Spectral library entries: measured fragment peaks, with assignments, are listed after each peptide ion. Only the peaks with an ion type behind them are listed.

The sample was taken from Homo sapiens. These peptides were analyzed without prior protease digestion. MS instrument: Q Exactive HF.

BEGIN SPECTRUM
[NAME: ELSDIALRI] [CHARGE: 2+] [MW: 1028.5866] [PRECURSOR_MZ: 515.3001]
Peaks
moz 787.466; int 0.27; id y7
moz 700.428; int 0.10; id y6
moz 585.405; int 0.19; id y5
moz 472.323; int 0.40; id y4
moz 427.181; int 0.05; id b4-H2O
moz 401.284; int 0.12; id y3
moz 316.146; int 0.03; id int. LSD
moz 312.153; int 0.04; id b3-H2O
moz 288.202; int 0.07; id y2
moz 243.133; int 0.07; id b2
moz 225.123; int 0.12; id b2-H2O
moz 215.138; int 0.45; id a2
moz 132.101; int 0.20; id y1
moz 112.087; int 0.04; id R-NH3 immonium
moz 102.055; int 0.10; id a1
moz 86.097; int 1.00; id L/I immonium
moz 84.045; int 0.12; id E-H2O immonium
END SPECTRUM
Match confidence: high
Other candidates: ELSDLARLI - very low

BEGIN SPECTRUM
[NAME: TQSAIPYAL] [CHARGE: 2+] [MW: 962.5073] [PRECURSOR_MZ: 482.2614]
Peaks
moz 598.321; int 0.04; id b6
moz 501.267; int 0.19; id b5
moz 473.268; int 0.04; id a5
moz 463.252; int 0.08; id y4
moz 388.181; int 0.20; id b4
moz 370.171; int 0.21; id b4-H2O
moz 332.159; int 0.10; id int. PYA
moz 317.146; int 0.03; id b3
moz 299.134; int 0.10; id b3-H2O
moz 272.159; int 0.05; id int. SAI
moz 261.122; int 0.24; id int. PY
moz 235.107; int 0.04; id int. YA
moz 233.128; int 0.30; id int. PY-CO
moz 230.112; int 0.23; id b2
moz 216.097; int 0.03; id int. QS
moz 212.101; int 0.04; id b2-H2O
moz 203.138; int 0.30; id y2
moz 159.076; int 0.05; id int. SA
moz 136.075; int 0.44; id Y immonium
moz 132.102; int 0.64; id y1
moz 101.071; int 0.06; id Q immonium
moz 86.097; int 1.00; id L/I immonium
moz 84.044; int 0.10; id Q-NH3 immonium
moz 74.061; int 0.15; id a1
moz 70.066; int 0.93; id P immonium
END SPECTRUM
Match confidence: very high